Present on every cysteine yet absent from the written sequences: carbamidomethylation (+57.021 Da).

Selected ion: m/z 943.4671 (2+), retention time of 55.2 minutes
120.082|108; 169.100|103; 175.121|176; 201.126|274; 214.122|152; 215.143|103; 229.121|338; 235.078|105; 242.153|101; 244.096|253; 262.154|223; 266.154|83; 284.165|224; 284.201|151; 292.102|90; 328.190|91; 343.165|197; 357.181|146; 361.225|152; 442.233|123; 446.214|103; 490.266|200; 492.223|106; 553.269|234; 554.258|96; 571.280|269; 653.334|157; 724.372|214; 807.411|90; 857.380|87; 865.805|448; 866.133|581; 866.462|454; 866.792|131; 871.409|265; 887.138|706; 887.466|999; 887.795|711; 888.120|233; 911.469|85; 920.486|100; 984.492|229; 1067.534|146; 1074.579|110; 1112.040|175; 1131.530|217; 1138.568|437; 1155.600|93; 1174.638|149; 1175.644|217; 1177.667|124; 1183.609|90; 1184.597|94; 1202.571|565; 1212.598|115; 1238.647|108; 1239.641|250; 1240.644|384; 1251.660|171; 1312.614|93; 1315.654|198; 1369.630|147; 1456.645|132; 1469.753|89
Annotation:
y1: 175.121
a2: 201.126
b2: 229.121
y2: 262.154
b3: 328.190
internal VNE: 343.165
internal NEI: 357.181
y3: 361.225
b4: 442.233
y4: 490.266
b5-H2O: 553.269
b5-NH3: 554.258
b5: 571.280
y5: 653.334
y6: 724.372
y7-CH4SO: 807.411
y7: 871.409
parent-CH4SO(2+): 911.469
y8: 984.492
y9-CH4SO: 1067.534
y9: 1131.530
y10-CH4SO: 1138.568
y10: 1202.571
y11-CH4SO: 1251.660
y11: 1315.654
Match: EVVNEIAM[Oxidation]LM[Oxidation]AYEVSR [near certain]
Formula: C80H132N20O28S2
Calculated monoisotopic mass: 1884.8961 Da
Backbone bonds with an ion: 14 of 15
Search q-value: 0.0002

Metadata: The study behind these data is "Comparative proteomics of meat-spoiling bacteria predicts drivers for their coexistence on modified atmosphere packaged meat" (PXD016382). Sample details: material: bacterial cells; medium: meat simulation medium; time: exponential growth phase. Digestion of the proteins employed trypsin. Measured on Q Exactive HF-X (HCD).